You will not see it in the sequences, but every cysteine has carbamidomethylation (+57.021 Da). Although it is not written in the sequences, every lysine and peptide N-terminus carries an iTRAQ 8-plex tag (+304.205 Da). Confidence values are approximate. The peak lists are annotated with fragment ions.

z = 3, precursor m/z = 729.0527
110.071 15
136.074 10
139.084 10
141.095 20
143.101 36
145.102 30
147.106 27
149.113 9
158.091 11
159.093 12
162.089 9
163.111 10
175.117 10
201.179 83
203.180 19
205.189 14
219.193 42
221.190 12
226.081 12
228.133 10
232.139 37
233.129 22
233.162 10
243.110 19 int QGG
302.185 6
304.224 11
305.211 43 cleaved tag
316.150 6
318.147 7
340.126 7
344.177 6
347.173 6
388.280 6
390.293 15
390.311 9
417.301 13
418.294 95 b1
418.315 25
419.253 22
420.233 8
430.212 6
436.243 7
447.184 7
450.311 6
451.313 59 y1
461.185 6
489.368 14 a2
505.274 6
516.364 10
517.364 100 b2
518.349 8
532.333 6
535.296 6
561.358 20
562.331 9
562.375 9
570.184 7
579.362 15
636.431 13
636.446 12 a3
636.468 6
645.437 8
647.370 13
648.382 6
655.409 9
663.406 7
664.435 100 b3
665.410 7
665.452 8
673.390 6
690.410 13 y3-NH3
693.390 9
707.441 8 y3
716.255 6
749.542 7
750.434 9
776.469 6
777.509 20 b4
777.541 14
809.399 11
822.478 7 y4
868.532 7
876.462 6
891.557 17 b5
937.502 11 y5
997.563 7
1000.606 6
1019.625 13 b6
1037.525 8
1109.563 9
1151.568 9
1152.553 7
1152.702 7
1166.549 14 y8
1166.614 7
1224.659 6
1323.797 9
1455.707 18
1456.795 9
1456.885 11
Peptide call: IVFINQGGDDDQQK [0.99]
Elemental formula: C81[13C]14H153N25[15N]2O31
Calculated monoisotopic mass: 2184.1636 Da
Cleavages seen: 10 of 13
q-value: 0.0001
Taxon: Arachis hypogaea
Neutral mass: 2184.136 Da
Order not fixed by the main ion series: G7-D9

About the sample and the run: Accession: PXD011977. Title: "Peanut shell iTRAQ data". Taxon: Arachis hypogaea. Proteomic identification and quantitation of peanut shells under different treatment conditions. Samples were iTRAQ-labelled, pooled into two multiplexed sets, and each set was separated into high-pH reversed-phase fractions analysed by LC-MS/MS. Sample conditions: run type: fraction series; material: shell; extract: high-pH reversed-phase peptide fraction; itraq channels: mixed treatment conditions. Peptides were generated by digestion with trypsin. MS used: TripleTOF 5600.